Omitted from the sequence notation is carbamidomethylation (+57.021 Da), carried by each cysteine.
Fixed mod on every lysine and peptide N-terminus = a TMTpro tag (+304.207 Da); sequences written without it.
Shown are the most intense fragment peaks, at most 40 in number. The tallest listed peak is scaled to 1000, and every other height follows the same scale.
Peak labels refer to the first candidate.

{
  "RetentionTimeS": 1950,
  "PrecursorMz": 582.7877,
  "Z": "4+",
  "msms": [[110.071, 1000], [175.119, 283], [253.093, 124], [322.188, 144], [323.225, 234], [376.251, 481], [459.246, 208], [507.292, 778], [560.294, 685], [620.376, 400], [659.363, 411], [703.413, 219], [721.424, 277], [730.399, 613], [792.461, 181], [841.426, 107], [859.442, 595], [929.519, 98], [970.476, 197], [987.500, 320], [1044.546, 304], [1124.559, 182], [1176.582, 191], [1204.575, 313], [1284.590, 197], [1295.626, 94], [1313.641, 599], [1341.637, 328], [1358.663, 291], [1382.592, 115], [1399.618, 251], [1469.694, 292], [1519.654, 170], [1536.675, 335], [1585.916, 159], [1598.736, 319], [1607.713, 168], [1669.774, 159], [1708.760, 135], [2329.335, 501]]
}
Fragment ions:
  110.071 immonium H
  175.119 y1
  253.093 int HD
  322.188 y2
  376.251 b1
  459.246 y3
  507.292 b2
  560.294 y4
  620.376 b3
  659.363 y5
  703.413 b4-H2O
  721.424 b4
  730.399 y6
  792.461 b5
  841.426 y7-H2O
  859.442 y7
  929.519 b6
  970.476 y8-NH3
  987.500 y8
  1044.546 b7
  1124.559 y9
  1176.582 a8
  1204.575 b8
  1284.590 y10
  1313.641 a9
  1341.637 b9
  1382.592 y11-NH3
  1399.618 y11
  1469.694 b10
  1519.654 y12-NH3
  1536.675 y12
  1598.736 b11
  1607.713 y13
  1669.774 b12
  1708.760 y14
Ranked matches:
  AMLTAHDCHQEAVTHFR [high, 99%]
Bond coverage: 16 of 16 | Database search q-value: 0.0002 | Protein: Legumain (Lgmn, Q9R0J8) | Location: 373-389 | Neutral mass: 2327.122 Da

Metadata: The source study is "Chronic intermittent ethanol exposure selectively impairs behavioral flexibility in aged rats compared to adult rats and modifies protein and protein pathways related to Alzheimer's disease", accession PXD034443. Organism: Rattus norvegicus. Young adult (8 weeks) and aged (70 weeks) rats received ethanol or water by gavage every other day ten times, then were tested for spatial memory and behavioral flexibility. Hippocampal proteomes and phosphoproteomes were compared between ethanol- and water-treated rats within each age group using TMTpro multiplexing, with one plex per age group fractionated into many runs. Experimental condition: material: hippocampus; time: aged (70 weeks old at start); tmt mix: ethanol gavage and water gavage rats; fraction: 24. Protease for the digest: trypsin. Spectrometer: Q Exactive HF.